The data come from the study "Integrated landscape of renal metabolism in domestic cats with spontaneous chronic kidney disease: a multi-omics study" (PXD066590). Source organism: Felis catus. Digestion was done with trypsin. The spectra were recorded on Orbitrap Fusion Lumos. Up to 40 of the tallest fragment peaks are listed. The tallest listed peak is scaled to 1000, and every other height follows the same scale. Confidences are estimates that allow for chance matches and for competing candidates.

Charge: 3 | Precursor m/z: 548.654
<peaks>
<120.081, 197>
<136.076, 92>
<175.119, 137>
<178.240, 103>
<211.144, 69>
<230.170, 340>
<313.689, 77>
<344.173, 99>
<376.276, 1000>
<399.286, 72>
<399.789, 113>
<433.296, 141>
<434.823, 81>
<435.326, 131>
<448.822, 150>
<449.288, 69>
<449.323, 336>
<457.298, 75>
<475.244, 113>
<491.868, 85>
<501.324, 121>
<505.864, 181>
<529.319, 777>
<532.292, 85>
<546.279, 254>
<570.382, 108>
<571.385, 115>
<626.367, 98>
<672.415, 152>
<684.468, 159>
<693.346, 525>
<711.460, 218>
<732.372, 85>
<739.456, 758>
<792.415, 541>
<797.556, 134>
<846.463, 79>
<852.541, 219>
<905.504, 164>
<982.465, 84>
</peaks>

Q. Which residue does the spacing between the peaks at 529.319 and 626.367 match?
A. The gap equals 97.048 and corresponds to proline (P), which has a residue mass of 97.053.

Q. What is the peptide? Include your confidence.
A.
* [TMT6plex]-EGLPLIVFANWR - 0.99

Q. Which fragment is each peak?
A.
175.119: y(1)
475.244: y(3)
546.279: y(4)
693.346: y(5)
792.415: y(6)
905.504: y(7)
529.319: b(3)
626.367: b(4)
739.456: b(5)
852.541: b(6)
344.173: y(2)-NH3
501.324: a(3)
711.460: a(5)
211.144: LP internal
120.081: imm. F
230.170: intact tag

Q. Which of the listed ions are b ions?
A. b3, b4, b5 and b6.

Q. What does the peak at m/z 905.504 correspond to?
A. Peak at m/z 905.504, assigned y(7): the last 7 residues (IVFANWR), charge 1+.